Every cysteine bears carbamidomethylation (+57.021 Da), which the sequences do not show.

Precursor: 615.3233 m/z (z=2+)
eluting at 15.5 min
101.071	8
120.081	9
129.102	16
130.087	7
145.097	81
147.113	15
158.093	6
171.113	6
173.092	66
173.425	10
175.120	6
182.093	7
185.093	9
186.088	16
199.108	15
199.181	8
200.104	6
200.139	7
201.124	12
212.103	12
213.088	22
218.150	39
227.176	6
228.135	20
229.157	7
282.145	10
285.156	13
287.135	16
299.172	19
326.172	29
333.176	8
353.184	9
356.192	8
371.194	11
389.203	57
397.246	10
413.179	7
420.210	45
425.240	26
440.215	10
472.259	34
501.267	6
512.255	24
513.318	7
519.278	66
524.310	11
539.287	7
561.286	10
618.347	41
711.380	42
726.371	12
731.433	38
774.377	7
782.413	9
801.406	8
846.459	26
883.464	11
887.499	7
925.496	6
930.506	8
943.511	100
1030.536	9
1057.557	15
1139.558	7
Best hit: TANPDLVVSDAK
Certainty: 99%
Molecular formula: C52H88N14O20
Mass error: +1.7 ppm
Matched intensity: 65%
Measured neutral mass: 1228.632 Da
Peptide ends: one end was not made by the enzyme
Order taken from the database: T1-A2
Annotation:
101.071	8 [none]
120.081	9 [none]
129.102	16 [y_1-H2O+]
130.087	7 [y_1-NH3+]
145.097	81 [a_2+]
147.113	15 [y_1+]
158.093	6 [internal AN-CO]
171.113	6 [none]
173.092	66 [b_2+]
173.425	10 [none]
175.120	6 [none]
182.093	7 [none]
185.093	9 [internal PD-CO]
186.088	16 [internal AN]
199.108	15 [none]
199.181	8 [none]
200.104	6 [none]
200.139	7 [y_2-H2O+]
201.124	12 [y_2-NH3+]
212.103	12 [internal NP]
213.088	22 [internal PD]
218.150	39 [y_2+]
227.176	6 [none]
228.135	20 [none]
229.157	7 [none]
282.145	10 [none]
285.156	13 [none]
287.135	16 [b_3+]
299.172	19 [none]
326.172	29 [internal PDL]
333.176	8 [y_3+]
353.184	9 [none]
356.192	8 [none]
371.194	11 [none]
389.203	57 [none]
397.246	10 [none]
413.179	7 [none]
420.210	45 [y_4+]
425.240	26 [internal PDLV]
440.215	10 [internal NPDL]
472.259	34 [y_9++]
501.267	6 [y_5-H2O+]
512.255	24 [none]
513.318	7 [none]
519.278	66 [y_5+]
524.310	11 [internal PDLVV]
539.287	7 [none]
561.286	10 [none]
618.347	41 [y_6+]
711.380	42 [none]
726.371	12 [none]
731.433	38 [y_7+]
774.377	7 [none]
782.413	9 [none]
801.406	8 [none]
846.459	26 [y_8+]
883.464	11 [none]
887.499	7 [none]
925.496	6 [y_9-H2O+]
930.506	8 [none]
943.511	100 [y_9+]
1030.536	9 [none]
1057.557	15 [y_10+]
1139.558	7 [none]

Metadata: Sample from Arabidopsis thaliana. Conditions of this sample: strain: T87 cell line; material: cultured cells; genotype: stably expressing 3xFLAG-10xHis-NRPE1 and GFP; extract: anti-FLAG affinity purified Pol V complex; medium: JPL3 medium. The sample was digested using trypsin. Run on Q Exactive, fragmented with HCD.